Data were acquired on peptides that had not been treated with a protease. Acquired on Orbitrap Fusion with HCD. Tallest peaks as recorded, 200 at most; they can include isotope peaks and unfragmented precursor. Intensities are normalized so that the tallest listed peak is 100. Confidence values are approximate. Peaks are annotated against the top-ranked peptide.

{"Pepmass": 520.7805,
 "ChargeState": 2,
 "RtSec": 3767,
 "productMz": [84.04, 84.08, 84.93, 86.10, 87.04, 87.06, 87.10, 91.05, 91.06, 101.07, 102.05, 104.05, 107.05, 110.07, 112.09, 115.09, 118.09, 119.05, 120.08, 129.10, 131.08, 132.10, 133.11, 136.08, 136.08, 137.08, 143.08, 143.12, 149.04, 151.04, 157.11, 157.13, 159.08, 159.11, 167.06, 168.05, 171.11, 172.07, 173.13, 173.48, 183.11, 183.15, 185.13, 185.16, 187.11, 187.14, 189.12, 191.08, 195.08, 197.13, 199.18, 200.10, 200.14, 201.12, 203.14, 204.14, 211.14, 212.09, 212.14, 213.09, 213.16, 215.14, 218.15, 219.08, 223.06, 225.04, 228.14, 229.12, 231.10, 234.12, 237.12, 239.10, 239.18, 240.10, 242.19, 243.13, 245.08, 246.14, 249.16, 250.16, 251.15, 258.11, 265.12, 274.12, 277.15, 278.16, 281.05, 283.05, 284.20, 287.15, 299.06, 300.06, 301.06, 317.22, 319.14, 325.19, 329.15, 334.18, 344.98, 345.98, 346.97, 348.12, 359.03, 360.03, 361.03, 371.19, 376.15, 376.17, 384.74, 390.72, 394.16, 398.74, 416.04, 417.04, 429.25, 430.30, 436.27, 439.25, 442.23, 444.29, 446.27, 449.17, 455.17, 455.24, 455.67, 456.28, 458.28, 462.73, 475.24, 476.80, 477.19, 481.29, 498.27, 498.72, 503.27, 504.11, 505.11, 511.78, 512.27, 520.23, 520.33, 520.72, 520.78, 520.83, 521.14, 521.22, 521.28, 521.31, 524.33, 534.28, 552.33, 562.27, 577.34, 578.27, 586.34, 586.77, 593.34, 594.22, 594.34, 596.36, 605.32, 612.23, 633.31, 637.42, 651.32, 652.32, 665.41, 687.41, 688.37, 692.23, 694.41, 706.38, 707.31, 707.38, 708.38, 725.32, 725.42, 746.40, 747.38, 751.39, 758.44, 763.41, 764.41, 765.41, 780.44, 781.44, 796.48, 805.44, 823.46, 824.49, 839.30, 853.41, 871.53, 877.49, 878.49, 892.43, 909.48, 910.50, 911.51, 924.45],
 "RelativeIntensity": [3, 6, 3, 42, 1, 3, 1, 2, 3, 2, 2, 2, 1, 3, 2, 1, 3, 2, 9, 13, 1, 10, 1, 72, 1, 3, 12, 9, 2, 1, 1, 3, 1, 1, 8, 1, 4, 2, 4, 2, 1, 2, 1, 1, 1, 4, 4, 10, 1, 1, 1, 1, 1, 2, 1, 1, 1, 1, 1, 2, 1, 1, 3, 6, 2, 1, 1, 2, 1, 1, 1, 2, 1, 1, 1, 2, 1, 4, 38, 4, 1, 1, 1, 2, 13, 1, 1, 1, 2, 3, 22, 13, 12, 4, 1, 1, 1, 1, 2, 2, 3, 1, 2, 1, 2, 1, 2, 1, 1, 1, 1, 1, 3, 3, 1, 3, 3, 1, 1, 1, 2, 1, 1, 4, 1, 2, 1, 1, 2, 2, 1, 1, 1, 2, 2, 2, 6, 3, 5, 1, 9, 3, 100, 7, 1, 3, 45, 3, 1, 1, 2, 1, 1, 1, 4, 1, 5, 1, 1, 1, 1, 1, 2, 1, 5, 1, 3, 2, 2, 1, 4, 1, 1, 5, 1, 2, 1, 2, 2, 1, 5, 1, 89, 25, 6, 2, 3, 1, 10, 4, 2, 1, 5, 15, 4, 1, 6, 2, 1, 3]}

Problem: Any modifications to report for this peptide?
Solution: Modifications to report: none.

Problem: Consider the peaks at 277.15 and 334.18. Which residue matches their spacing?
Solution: The match is glycine (G): gap 57.03, residue mass 57.02.

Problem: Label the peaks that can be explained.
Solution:
- imm L/I, 86.10
- imm N, 87.06
- imm L/I M+1, 87.10
- imm R-NH3, 112.09
- imm F, 120.08
- SA-CO internal, 131.08
- y1, 132.10
- y1 M+1, 133.11
- imm Y, 136.08
- imm Y M+1, 137.08
- LG-CO internal, 143.12
- SA internal, 159.08
- LG internal, 171.11
- GN internal, 172.07
- y2-H2O, 185.13
- y2, 203.14
- a2, 249.16
- a2 M+1, 250.16
- b2, 277.15
- b2 M+1, 278.16
- GNF internal, 319.14
- b3, 334.18
- y4-NH3, 429.25
- y8(2+), 439.25
- y4, 446.27
- GNFR internal, 475.24
- prec-H2O(2+), 511.78
- prec-NH3(2+), 512.27
- prec(2+), 520.78
- b5-NH3, 578.27
- y5, 593.34
- y5 M+1, 594.34
- y6, 707.38
- y6 M+1, 708.38
- y7-H2O, 746.40
- y7-NH3, 747.38
- b6, 751.39
- y7, 764.41
- y7 M+1, 765.41
- y8, 877.49
- y8 M+1, 878.49
- b8-NH3, 892.43

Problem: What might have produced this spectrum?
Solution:
#1 YLGNFRSAL (99%)
Apparently also in the isolation window: SMETYLKAV, 2+, precursor 521.27. Ions: y1 118.09, y2 189.12, b2 219.08, y3 317.22, b3 348.12, y4 430.30, b4 449.17, b5 612.23, y6 694.41, b6 725.32, y7 823.46, b7 853.41, b8 924.45